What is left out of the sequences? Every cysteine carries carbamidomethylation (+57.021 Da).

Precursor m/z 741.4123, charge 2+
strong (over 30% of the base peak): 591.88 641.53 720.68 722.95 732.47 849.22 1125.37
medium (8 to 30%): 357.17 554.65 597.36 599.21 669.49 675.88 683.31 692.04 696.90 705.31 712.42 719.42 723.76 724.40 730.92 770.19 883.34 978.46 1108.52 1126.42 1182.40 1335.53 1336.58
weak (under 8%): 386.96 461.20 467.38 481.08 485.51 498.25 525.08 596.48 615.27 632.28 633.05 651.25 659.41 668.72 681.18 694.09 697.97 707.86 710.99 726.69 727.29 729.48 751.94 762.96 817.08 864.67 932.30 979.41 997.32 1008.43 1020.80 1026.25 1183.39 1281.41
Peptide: VTVGFEHLNQPIK
Confidence in the match: confident
Other possibilities: n/a
Mods: none; Chemical formula: C68H108N18O19; Share of listed intensity explained: 55%; Backbone bonds with an ion: 10 of 12; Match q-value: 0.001; Measured neutral mass: 1480.810 Da; Stretches of unproven order: Q10-I12
Peak annotations: p-18(2+) (732.47); y11(2+) (641.53); y7 (849.22); y9 (1125.37); y10(2+) (591.88); y8 (978.46); y12(2+) (692.04); y5 (599.21); y3 or b4 (357.17); y10 (1182.40); y6 (712.42); b7 (770.19); b8 (883.34); y9 M+1 (1126.42); b12 (1335.53); b12 M+1 (1336.58); y9-17 or b10-17 (1108.52); y11 (1281.41); b9 (997.32); y10 M+1 (1183.39); b6-18 (615.27)

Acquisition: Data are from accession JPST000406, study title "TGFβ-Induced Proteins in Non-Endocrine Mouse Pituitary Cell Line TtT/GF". Sample species: Mus musculus. Recorded for this sample: strain: TtT/GF; material: cultured cells; silac mix: vehicle (light) and SB431542 TGFβ receptor I inhibitor (heavy); fraction: fraction 15. The digest was prepared with trypsin. Tandem mass spectra were obtained on LTQ Orbitrap. MS2 resolution: low (0.5 m/z tolerance).